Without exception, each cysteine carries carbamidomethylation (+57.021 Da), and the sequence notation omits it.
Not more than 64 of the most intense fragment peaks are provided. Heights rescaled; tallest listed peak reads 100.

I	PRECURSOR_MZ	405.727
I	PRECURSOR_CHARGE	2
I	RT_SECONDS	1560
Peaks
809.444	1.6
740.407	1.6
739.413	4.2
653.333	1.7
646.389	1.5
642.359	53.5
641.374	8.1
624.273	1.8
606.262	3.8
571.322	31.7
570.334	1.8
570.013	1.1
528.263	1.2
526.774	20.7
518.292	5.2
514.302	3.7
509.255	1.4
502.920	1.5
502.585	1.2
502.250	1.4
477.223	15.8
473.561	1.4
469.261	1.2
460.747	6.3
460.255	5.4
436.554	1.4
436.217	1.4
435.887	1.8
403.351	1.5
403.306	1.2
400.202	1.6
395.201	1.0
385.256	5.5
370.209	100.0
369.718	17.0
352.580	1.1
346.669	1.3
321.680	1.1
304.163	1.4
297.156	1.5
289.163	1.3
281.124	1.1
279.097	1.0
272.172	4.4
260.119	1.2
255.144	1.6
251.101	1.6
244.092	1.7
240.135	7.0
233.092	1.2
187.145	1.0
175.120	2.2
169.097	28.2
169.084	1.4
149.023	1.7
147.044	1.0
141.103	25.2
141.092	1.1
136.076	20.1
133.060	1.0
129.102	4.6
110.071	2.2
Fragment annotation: 175.12: y1+ +R; 272.17: y2+ +P; 385.26: y3+ +L; 514.30: y4+ +Q(+0.98); 571.32: y5+ +G; 642.36: y6+ +A; 321.68: y6++; 739.41: y7+ +P; 370.21: y7++; 169.10: b2+ +AP; 240.14: b3+ +A; 297.16: b4+ +G; 255.14: y2-NH3+; 141.10: a2+
Proposed peptides: {"APAGQ(+0.98)LPR": "firm"}
PTMs: deamidation on Q5; Molecular formula: C35H59N11O11; Calculated mass: 809.4396 Da; Bonds covered: 7 of 7; Precursor neutral mass: 809.439 Da; Residues whose order the peaks leave open: none

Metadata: The sample material stems from Homo sapiens. The peptides come from proteins digested with trypsin. Fragmentation by HCD.